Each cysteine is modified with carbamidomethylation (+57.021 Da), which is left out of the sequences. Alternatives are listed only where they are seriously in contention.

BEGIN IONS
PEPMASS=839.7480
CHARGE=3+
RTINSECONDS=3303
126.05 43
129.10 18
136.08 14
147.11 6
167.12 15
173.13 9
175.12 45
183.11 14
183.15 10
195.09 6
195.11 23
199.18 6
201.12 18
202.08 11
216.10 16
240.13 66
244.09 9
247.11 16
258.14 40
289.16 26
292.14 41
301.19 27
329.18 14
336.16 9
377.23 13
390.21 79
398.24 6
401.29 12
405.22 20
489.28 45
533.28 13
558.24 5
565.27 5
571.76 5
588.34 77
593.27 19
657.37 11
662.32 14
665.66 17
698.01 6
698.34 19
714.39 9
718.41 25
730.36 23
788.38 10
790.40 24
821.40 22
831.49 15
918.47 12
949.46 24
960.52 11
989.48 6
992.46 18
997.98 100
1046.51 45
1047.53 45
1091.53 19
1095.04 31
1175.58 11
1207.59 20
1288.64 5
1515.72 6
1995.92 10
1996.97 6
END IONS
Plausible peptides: {"LSGAPPPPEGVGGGHCSEISTELIR": "high"}
Molecular formula: C107H173N31O37S
Theoretical neutral mass: 2516.2329 Da
Backbone bonds with an ion: 13 of 24
From protein: Conserved oligomeric Golgi complex subunit 4 (Cog4, Q8R1U1)
Residues: 10-34
Measured neutral mass: 2516.222 Da
Residues whose order the peaks leave open: L1-S2, P8-V11, G12-H15, C16-S17, S20-E22
Peak labels: {"a2": 173.13, "y1": 175.12, "b2-H2O": 183.11, "b2": 201.12, "SGA internal": 216.10, "b3-H2O": 240.13, "b3": 258.14, "a4": 301.19, "b4": 329.18, "y3": 401.29, "y6": 718.41, "y7": 831.49, "y18++": 949.46, "y8": 960.52, "y19-NH3++": 989.48, "y19++": 997.98, "y20++": 1046.51, "y21++": 1095.04, "y10": 1207.59, "y14": 1515.72}

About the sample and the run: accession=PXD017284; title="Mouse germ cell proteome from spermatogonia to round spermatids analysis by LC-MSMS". The specimen is from Mus musculus. Conditions of this sample: material: male germ cells; fraction: fraction 2. Protease for the digest: trypsin. Fragmentation by HCD; spectra measured on Q Exactive HF.